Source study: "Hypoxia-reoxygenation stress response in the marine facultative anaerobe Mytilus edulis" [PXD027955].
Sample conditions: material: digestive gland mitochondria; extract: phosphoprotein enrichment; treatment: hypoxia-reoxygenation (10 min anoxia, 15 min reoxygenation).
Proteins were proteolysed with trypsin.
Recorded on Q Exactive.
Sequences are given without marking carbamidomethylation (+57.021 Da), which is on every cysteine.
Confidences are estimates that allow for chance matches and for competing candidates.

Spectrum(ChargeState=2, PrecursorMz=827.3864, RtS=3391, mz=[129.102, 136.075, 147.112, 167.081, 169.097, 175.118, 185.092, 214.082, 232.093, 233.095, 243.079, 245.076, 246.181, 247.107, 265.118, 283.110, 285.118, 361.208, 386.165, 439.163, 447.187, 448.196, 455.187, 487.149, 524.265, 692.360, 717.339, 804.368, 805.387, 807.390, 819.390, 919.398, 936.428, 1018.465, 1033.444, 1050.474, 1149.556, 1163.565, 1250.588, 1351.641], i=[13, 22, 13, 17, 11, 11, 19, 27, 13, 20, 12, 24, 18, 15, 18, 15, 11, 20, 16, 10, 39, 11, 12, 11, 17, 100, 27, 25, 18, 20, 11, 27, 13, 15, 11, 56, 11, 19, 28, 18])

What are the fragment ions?
147.112 [y1] | 246.181 [y2] | 361.208 [y3] | 524.265 [y4] | 692.360 [y6] | 807.390 [y7] | 936.428 [y8] | 1050.474 [y9] | 1163.565 [y10] | 1250.588 [y11] | 1351.641 [y12] | 232.093 [b3] | 129.102 [y1-H2O] | 919.398 [y8-NH3] | 1033.444 [y9-NH3] | 214.082 [b3-H2O] | 285.118 [b4-H2O] | 386.165 [b5-H2O] | 169.097 [internal-PA] | 245.076 [internal-ED] | 447.187 [internal-DPAY] | 136.075 [Y immonium]

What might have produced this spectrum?
SGSATSINEDPAYDVK (99%)

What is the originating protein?
Phosphodiesterase (MEDL_35762, A0A8S3SNM4), residues 503 to 518.

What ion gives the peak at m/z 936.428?
m/z 936.428 is due to y8, that is, the last 8 residues (EDPAYDVK), charge 1+.